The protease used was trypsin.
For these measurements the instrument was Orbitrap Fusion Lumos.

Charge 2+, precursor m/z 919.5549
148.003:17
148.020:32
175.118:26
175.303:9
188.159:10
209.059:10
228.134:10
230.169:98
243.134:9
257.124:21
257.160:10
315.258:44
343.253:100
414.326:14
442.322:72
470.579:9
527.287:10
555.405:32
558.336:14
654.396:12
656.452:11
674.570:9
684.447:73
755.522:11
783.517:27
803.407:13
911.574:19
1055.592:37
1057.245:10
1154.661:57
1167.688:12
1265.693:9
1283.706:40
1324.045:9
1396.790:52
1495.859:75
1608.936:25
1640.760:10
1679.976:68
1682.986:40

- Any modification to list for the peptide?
  Yes, this peptide carries a TMT 6/10/11-plex tag on the N-terminus.

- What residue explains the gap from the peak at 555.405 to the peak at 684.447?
  Here the gap is 129.042, a match for glutamate (E) with its residue mass of 129.043.

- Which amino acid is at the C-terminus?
  Arginine, symbol R.

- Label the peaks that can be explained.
  y1 +R 175.118; y6 558.336; y10 1055.592; y11 +V 1154.661; y12 +E 1283.706; y13 +L 1396.790; y14 +V 1495.859; b1 +(tmt)-L 343.253; b2 +V 442.322; b3 +L 555.405; b4 +E 684.447; b5 +V 783.517; b6 +Q 911.574; b8 +QQ 1167.688; y2-NH3 257.160; y7-NH3 654.396; y12-H2O 1265.693; a1 315.258; a2 414.326; a4 656.452; a5 755.522; internal-VQ 228.134; internal-LE 243.134; internal-QQ 257.124; whole tag 230.169

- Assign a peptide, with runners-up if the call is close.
  (tmt)-LVLEVQQQLGGGIVR
Est. probability: 0.99

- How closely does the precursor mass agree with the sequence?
  The mass error is -1.9 ppm, as the calculated m/z is 919.5567.